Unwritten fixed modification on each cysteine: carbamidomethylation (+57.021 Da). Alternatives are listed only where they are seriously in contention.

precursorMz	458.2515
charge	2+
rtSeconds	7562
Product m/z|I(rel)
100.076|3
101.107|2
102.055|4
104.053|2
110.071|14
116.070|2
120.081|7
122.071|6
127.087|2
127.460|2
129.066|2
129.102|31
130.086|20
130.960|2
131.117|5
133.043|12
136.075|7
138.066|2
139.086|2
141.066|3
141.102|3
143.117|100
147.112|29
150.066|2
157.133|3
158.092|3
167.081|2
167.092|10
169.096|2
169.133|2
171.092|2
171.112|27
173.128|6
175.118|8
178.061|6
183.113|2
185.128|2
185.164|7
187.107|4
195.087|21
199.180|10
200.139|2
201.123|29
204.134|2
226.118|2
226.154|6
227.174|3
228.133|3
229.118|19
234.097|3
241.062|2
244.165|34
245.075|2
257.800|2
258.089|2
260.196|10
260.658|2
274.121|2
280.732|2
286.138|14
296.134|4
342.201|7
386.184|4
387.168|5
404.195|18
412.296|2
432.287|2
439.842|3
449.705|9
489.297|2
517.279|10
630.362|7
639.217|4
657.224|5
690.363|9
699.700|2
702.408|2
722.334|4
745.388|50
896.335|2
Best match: AVDLLCPK - near certain
Modified residues: only the fixed ones
Formula: C40H70N10O12S
Theoretical neutral mass: 914.4895 Da
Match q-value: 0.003
Organism: Brugia malayi
Order taken from the database: A1-V2
Fragment assignments: 143.117 [a2], 745.388 [y6], 244.165 [y2], 129.102 [y1-H2O], 201.123 [internal DL-CO], 147.112 [y1], 171.112 [b2], 130.086 [y1-NH3], 229.118 [internal DL], 404.195 [y3], 286.138 [b3], 133.043 [imm(C(cam))], 517.279 [y4], 199.180 [internal LL-CO], 630.362 [y5], 342.201 [internal DLL], 226.154 [y2-H2O], 387.168 [y3-NH3], 386.184 [y3-H2O], 227.174 [internal LL], 274.121 [internal LC], 258.089 [internal CP], 101.107 [imm(K)]

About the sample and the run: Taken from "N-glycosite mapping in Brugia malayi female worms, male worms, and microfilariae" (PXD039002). The analysed material came from Brugia malayi. Digestion enzyme: trypsin. Spectra were acquired on Q Exactive.